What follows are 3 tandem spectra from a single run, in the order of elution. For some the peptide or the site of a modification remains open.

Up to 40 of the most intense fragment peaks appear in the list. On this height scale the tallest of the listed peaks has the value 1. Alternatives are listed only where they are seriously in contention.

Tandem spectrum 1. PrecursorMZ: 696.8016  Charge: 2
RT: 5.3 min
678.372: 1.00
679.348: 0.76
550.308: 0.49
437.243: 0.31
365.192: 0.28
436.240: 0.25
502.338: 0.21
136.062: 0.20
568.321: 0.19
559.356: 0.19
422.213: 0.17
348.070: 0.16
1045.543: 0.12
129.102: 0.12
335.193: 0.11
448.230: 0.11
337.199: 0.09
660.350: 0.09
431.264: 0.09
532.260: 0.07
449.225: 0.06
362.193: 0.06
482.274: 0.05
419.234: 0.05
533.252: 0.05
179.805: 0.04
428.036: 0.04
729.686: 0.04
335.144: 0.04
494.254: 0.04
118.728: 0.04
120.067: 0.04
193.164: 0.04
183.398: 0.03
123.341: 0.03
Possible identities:
#1 KENEPAMESGVDS - low
Assignments: none

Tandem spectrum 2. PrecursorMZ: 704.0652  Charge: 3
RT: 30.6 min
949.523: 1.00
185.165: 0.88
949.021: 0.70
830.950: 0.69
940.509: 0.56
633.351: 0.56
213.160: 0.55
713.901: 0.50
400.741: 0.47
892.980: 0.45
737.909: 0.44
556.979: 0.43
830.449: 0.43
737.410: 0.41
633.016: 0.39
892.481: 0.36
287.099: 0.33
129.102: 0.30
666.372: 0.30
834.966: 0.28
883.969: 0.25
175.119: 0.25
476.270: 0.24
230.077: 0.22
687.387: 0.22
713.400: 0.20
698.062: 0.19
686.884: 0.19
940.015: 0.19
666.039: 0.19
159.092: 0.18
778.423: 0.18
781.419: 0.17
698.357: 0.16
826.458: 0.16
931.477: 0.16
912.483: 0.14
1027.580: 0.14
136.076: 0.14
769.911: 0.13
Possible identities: unassigned

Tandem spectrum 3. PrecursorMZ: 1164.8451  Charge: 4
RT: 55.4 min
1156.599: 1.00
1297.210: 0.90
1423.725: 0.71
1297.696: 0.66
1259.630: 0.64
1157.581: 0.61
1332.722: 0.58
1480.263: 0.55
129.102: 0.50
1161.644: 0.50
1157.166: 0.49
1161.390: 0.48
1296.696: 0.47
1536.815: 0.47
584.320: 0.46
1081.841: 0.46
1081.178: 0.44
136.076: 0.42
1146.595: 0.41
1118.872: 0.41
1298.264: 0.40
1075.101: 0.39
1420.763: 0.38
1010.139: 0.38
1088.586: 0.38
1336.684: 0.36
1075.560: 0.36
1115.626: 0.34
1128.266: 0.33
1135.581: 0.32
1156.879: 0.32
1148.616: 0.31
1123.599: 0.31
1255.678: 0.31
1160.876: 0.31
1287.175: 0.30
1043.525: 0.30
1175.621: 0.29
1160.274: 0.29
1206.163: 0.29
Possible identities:
#1 HGIYLPEGQWIDYFTGDLYEGGKIYNDVDAPLWKLPVFVK - low
Assignments:
1332.722 y(23)²⁺
129.102 y(1)-H2O
584.320 b(5)
136.076 immonium Y

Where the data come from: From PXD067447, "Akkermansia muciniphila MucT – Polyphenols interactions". The biological source of the sample is Akkermansia muciniphila ATCC BAA-835. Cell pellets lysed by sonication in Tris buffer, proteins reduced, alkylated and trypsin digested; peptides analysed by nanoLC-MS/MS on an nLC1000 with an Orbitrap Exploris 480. Sample conditions: strain: MucT (ATCC BAA-835); material: cells; medium: basal medium; treatment: vehicle control; time: 12 h. Proteins were cut into peptides with trypsin. Instrument = Orbitrap Exploris 480; fragmentation = HCD.